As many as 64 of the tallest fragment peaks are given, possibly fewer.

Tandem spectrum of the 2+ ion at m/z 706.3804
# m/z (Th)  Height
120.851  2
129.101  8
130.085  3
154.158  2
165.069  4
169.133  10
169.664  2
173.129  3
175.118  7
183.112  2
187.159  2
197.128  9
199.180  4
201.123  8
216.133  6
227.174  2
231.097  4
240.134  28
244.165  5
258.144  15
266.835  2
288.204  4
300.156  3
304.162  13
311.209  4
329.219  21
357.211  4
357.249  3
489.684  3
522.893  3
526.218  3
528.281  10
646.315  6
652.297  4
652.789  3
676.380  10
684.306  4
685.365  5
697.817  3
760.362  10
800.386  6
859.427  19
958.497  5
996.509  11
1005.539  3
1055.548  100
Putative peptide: ISGVPVVNNLDER
Chance of being right: 99%
Formula: C60H102N18O21; Calculated mass: 1410.7467 Da; Error: -0.3 ppm; Share of listed intensity explained: 69%; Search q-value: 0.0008
What each peak is: 175.118 y(1)+, 304.162 y(2)+, 646.315 y(5)+, 760.362 y(6)+, 859.427 y(7)+, 958.497 y(8)+, 1055.548 y(9)+, 528.281 y(9)++, 201.123 b(2)+, 258.144 b(3)+, 357.211 b(4)+, 183.112 b(2)-H2O+, 240.134 b(3)-H2O+, 173.129 a(2)+, 329.219 a(4)+, 169.133 internal VP-CO, 197.128 internal VP

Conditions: Digestion protease: trypsin. Spectra were recorded on Q Exactive HF using HCD fragmentation.